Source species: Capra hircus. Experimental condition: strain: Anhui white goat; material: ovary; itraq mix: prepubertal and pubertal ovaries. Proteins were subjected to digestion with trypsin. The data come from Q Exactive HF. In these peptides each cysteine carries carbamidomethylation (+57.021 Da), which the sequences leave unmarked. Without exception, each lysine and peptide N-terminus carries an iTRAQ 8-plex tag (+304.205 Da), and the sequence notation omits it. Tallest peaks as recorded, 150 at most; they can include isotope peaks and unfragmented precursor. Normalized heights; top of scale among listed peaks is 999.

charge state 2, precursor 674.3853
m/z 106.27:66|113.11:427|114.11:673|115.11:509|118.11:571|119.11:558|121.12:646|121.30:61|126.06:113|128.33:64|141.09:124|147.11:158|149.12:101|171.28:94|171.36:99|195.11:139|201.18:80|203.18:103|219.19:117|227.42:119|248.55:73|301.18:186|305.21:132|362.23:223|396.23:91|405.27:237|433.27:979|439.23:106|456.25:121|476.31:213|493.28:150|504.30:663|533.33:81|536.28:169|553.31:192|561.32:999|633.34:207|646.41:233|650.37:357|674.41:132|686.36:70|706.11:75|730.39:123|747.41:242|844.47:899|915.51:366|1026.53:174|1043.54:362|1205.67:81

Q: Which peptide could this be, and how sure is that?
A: QAPPPPPPSR (0.99)

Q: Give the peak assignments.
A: 456.25: y4, 553.31: y5, 650.37: y6, 747.41: y7, 844.47: y8, 915.51: y9, 433.27: b1, 504.30: b2, 439.23: y4-NH3, 536.28: y5-NH3, 633.34: y6-NH3, 730.39: y7-NH3, 405.27: a1, 476.31: a2, 195.11: internal-PP, 113.11: reporter ion, 114.11: reporter ion, 115.11: reporter ion, 118.11: reporter ion, 119.11: reporter ion, 121.12: reporter ion

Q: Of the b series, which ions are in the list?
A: b1 and b2.

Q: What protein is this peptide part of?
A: WAS/WASL-interacting protein family member 1 (WIPF1, A0A452DYI7), residues 307 to 316; the same sequence is also encoded elsewhere (other genes: 3).

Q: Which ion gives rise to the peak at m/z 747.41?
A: It is y7 at m/z 747.41: the last 7 residues (PPPPPSR), charge 1+.

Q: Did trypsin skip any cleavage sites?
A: None.